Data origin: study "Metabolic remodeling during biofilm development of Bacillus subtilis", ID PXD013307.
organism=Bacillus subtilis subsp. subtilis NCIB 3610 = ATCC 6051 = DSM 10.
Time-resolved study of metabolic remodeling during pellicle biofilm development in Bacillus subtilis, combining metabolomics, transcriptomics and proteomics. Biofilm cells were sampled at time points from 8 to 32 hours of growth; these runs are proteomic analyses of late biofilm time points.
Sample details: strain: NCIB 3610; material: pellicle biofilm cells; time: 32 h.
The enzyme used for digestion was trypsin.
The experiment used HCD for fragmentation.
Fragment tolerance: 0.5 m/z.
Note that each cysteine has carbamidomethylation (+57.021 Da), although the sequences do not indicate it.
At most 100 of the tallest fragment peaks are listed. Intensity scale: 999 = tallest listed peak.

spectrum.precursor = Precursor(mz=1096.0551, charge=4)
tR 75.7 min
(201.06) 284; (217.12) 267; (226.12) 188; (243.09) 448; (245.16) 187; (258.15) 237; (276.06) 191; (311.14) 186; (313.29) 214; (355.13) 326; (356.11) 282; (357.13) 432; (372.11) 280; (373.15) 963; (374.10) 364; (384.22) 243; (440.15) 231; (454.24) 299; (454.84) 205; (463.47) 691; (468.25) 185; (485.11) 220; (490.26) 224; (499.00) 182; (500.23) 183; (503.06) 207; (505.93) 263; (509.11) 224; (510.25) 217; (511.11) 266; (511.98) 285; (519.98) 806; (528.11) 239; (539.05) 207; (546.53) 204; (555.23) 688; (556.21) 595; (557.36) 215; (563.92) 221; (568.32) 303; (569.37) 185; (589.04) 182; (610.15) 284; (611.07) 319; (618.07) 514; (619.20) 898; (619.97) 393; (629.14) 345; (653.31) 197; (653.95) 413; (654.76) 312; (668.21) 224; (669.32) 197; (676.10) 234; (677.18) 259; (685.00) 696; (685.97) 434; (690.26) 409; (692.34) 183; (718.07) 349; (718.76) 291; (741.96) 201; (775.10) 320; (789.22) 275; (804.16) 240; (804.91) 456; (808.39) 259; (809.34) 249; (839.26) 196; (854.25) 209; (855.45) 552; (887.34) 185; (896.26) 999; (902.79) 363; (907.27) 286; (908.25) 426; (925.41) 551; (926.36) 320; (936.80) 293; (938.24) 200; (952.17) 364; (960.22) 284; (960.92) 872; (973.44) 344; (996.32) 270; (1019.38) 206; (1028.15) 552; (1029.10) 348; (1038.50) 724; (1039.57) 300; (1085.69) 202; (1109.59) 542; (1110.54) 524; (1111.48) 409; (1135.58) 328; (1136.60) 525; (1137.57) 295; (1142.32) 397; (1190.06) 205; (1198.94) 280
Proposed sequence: ETIREPQALAQMIENFDINIM(+15.99)QATPTLWHALVTSEPEK (85%) / ETIREPQALAQM(+15.99)IENFDINIMQATPTLWHALVTSEPEK (10%)
The peaks do not settle the modification site.
Mods: oxidation on M21
Chemical formula: C193H306N50O62S2
Monoisotopic mass: 4380.1770 Da
Precursor error: +3.3 ppm
Bond coverage: 12 of 37
Source protein: Dimodular nonribosomal peptide synthase (dhbF, P45745)
Taxon: Bacillus subtilis
Neutral mass: 4380.191 Da
What each peak is under the best match:
ion	m/z
y2	276.06
y3	373.15
b8²⁺	463.47
b4	500.23
b9²⁺	519.98
b10²⁺	555.23
b12²⁺	685.00
y6	690.26
y7	789.22
b8	925.41
b8 13C	926.36
y9	973.44
y18²⁺	1028.15
b9	1038.50
b9 13C	1039.57
b10	1109.59
y10	1110.54
y10 13C	1111.48